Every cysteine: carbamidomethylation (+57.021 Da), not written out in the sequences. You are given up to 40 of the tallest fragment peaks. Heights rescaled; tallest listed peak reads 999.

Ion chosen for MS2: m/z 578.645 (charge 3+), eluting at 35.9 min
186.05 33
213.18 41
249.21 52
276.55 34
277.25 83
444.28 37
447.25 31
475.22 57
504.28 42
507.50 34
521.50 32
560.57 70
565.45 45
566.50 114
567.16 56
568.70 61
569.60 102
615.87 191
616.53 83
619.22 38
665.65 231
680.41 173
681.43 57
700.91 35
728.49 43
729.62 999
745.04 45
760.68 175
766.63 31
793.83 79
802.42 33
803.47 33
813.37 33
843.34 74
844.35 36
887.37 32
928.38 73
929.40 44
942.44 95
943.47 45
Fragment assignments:
249.21,a2
277.25,b2
565.45,y10^2+
615.87,y11^2+
665.65,y12^2+
700.91,y13^2+
729.62,y14^2+
793.83,y15^2+
887.37,y8
Peptide candidates:
1. FQ(deam)GAVTNKPLGVTSWK [high, 95%]
PTMs: deamidation on Q2
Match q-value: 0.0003
Measured neutral mass: 1732.913 Da
Order not shown by the fragments: N7-K8, P9-K16

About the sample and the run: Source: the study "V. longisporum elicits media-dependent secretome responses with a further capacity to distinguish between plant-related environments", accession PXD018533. The biological material was derived from Verticillium longisporum. Proteins were digested with trypsin. Run on LTQ Orbitrap Velos, fragmented with CID. Expect fragment mass errors of up to 0.5 m/z.